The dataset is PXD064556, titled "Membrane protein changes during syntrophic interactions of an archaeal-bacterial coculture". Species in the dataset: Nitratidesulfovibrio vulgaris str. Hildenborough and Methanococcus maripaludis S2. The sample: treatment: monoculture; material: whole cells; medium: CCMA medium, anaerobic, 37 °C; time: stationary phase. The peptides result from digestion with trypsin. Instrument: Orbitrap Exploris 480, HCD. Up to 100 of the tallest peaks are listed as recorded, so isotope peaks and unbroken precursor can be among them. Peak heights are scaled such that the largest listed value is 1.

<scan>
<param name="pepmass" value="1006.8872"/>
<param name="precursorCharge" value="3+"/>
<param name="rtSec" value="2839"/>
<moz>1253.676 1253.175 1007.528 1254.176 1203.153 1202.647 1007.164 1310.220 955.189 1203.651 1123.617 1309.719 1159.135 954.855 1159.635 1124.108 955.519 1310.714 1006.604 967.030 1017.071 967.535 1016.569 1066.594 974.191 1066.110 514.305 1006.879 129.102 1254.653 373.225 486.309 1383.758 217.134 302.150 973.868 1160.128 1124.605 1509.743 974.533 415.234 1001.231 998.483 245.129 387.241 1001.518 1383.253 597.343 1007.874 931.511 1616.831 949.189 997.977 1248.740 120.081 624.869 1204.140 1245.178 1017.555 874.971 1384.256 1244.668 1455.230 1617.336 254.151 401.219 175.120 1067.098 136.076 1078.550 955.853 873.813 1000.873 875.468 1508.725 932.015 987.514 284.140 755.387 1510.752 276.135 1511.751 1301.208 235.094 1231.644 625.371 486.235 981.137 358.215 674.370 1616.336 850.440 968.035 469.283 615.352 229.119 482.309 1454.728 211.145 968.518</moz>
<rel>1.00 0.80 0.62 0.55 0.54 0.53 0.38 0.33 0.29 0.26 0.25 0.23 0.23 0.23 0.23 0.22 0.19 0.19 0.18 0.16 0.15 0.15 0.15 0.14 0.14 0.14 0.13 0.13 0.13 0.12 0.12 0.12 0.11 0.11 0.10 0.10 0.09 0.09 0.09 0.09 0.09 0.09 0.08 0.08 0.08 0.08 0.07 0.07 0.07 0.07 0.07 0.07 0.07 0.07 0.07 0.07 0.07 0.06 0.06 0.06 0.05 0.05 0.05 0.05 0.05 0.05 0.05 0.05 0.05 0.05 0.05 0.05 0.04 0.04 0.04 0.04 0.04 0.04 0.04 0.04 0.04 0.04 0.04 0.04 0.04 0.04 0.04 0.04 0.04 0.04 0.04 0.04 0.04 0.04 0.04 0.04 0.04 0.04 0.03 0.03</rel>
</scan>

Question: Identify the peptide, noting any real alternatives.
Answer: VGPFLTSADVVAITKGDIISQAEREVFR
P(correct): 0.99
Other possibilities: n/a

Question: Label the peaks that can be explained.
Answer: 120.08 imm(F), 129.10 a(2), 175.12 y(1), 217.13 internal-PF-CO, 229.12 internal-DI, 245.13 internal-PF, 254.15 b(3), 302.15 internal-GPF, 358.22 internal-PFL, 373.23 a(4), 401.22 b(4), 415.23 internal-GPFL, 486.24 internal-AERE, 486.31 a(5), 514.31 b(5), 597.34 b(6)-H2O, 615.35 b(6), 674.37 y(11)^2, 874.97 y(15)^2, 875.47 y(15)^2 M+1, 931.51 y(16)^2, 932.02 y(16)^2 M+1, 954.86 y(26)^3, 955.19 y(26)^3 M+1, 955.52 y(26)^3 M+2, 955.85 y(26)^3 M+3, 967.03 y(17)^2, 967.54 y(17)^2 M+1, 968.04 y(17)^2 M+2, 987.51 b(10), 1000.87 precursor-H2O^3, 1006.88 precursor^3, 1016.57 y(18)^2, 1017.07 y(18)^2 M+1, 1066.11 y(19)^2, 1123.62 y(20)^2, 1159.14 y(21)^2, 1159.64 y(21)^2 M+1, 1160.13 y(21)^2 M+2, 1202.65 y(22)^2, 1203.15 y(22)^2 M+1, 1203.65 y(22)^2 M+2, 1244.67 y(23)-NH3^2, 1245.18 y(23)-NH3^2 M+1, 1253.18 y(23)^2, 1253.68 y(23)^2 M+1, 1254.18 y(23)^2 M+2, 1309.72 y(24)^2, 1310.22 y(24)^2 M+1, 1310.71 y(24)^2 M+2, 1383.25 y(25)^2, 1383.76 y(25)^2 M+1, 1384.26 y(25)^2 M+2